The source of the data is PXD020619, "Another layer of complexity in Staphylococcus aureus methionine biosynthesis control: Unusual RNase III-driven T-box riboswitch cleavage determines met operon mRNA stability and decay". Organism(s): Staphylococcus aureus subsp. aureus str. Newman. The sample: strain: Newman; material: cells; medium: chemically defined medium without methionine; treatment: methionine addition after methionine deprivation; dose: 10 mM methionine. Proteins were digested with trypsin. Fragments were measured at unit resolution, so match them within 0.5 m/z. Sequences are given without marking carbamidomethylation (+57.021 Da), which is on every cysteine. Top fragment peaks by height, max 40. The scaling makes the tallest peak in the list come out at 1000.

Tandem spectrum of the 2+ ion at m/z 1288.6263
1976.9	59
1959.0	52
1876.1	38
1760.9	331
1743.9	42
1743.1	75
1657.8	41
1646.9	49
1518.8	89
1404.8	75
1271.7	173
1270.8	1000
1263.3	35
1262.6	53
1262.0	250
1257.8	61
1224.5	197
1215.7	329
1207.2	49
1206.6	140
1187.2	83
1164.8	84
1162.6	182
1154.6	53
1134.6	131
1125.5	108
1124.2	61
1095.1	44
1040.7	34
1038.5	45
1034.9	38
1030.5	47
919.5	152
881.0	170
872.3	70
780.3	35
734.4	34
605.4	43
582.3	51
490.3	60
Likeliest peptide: ETVGNVTDNKNLENEGKEDKASGK (almost certain, 99%)
Modified residues: none | Molecular formula: C104H174N32O44 | Precursor mass error: +0.7 ppm | Intensity explained: 57% | Bond coverage: 16 of 23 | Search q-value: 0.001 | Species: Staphylococcus aureus
Fragment ions:
1976.9	59 = y18
1959.0	52 = y18-H2O
1876.1	38 = y17
1760.9	331 = y16
1743.9	42 = ?
1743.1	75 = ?
1657.8	41 = b15
1646.9	49 = y15
1518.8	89 = y14
1404.8	75 = y13
1271.7	173 = ?
1270.8	1000 = ?
1263.3	35 = ?
1262.6	53 = ?
1262.0	250 = ?
1257.8	61 = a12
1224.5	197 = y23++
1215.7	329 = b23++
1207.2	49 = ?
1206.6	140 = b23-H2O++
1187.2	83 = b22++
1164.8	84 = y22-H2O++
1162.6	182 = y11
1154.6	53 = b11-H2O
1134.6	131 = b21-H2O++
1125.5	108 = ?
1124.2	61 = y21++
1095.1	44 = ?
1040.7	34 = b10-H2O
1038.5	45 = y19++
1034.9	38 = ?
1030.5	47 = ?
919.5	152 = y9
881.0	170 = y16++
872.3	70 = ?
780.3	35 = ?
734.4	34 = y7
605.4	43 = y6
582.3	51 = b6-H2O
490.3	60 = y5